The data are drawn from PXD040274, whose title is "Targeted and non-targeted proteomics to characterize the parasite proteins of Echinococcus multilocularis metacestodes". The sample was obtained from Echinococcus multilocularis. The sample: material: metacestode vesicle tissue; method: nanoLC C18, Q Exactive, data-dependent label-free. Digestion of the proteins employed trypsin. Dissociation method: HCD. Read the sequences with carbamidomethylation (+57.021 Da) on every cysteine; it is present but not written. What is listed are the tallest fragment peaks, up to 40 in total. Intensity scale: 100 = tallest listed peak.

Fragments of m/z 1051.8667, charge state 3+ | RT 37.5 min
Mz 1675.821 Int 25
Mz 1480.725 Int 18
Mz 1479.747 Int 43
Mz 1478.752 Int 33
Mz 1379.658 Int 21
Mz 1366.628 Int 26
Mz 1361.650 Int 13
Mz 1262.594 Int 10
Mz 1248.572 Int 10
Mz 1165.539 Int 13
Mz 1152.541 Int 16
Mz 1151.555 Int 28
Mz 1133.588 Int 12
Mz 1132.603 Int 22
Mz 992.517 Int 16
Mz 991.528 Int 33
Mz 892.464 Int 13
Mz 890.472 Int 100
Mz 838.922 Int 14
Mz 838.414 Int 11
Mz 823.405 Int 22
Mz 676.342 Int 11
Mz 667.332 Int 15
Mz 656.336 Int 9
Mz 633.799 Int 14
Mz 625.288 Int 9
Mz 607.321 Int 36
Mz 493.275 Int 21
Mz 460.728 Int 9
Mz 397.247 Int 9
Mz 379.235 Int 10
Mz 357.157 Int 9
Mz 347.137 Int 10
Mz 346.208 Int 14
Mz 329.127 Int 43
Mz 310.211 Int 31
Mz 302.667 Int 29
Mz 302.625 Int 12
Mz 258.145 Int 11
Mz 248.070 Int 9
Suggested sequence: VSCPVIGGHSGNTIVPVLSQCTPSVNFAQK
Confidence: probable
Other contenders: nothing close
Calculated mass: 3152.5747 Da
Error: +1.1 ppm
Matched intensity: 75%
Bond coverage: 14 of 29
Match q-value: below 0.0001
Fragment annotation: [(248.07, "internal SC"), (258.15, "y2-17"), (310.21, "internal PVI"), (329.13, "b3-18"), (346.21, "y3"), (347.14, "b3"), (357.16, "internal CPV"), (397.25, "internal PVLS"), (493.28, "y4"), (607.32, "y5"), (625.29, "b13-17^2+"), (633.80, "b13^2+"), (656.34, "b6"), (838.41, "y15^2+"), (838.92, "y15^2+ isotope"), (890.47, "y8"), (991.53, "y9"), (1151.56, "y10"), (1165.54, "b12"), (1248.57, "b13-18"), (1262.59, "y11-17"), (1361.65, "b14-18"), (1366.63, "y12"), (1379.66, "b14"), (1478.75, "b15"), (1479.75, "y13"), (1675.82, "y15")]